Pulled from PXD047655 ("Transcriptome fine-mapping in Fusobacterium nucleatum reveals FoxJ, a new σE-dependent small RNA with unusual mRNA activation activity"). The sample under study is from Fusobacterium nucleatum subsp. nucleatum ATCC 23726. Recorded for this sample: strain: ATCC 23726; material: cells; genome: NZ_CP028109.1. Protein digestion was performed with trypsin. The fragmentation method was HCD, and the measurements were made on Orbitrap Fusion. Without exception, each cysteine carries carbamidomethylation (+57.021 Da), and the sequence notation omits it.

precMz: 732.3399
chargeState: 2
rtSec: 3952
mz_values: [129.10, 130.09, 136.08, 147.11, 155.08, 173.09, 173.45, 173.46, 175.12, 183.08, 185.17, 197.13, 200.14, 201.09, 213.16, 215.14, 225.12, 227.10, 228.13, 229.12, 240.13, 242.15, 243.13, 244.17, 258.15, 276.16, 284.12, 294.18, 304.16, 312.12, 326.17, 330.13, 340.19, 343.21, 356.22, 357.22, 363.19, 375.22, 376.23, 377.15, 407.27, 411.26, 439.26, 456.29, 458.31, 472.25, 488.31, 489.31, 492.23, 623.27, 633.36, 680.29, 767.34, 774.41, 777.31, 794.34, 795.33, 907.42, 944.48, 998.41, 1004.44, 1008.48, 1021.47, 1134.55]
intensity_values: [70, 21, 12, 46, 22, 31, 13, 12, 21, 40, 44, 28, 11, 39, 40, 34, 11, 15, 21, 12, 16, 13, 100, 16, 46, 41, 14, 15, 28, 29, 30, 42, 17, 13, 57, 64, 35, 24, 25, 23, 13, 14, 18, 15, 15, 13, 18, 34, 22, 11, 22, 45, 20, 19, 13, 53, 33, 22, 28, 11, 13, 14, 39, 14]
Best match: EAEININGMESEK
Conf.: almost certain
Other contenders: none
Matched intensity: 39%; Bond coverage: 11 of 12; Protein: Putative iron-sulfur cluster-binding protein (HMPREF0397_1653, D5REL8); Organism: Fusobacterium nucleatum; Measured neutral mass: 1462.665 Da
Marked peaks: 147.11 = y1; 276.16 = y2; 363.19 = y3; 492.23 = y4; 623.27 = y5; 680.29 = y6; 794.34 = y7; 907.42 = y8; 1021.47 = y9; 1134.55 = y10; 201.09 = b2; 330.13 = b3; 129.10 = y1-H2O; 130.09 = y1-NH3; 258.15 = y2-H2O; 777.31 = y7-NH3; 1004.44 = y9-NH3; 183.08 = b2-H2O; 312.12 = b3-H2O; 173.09 = a2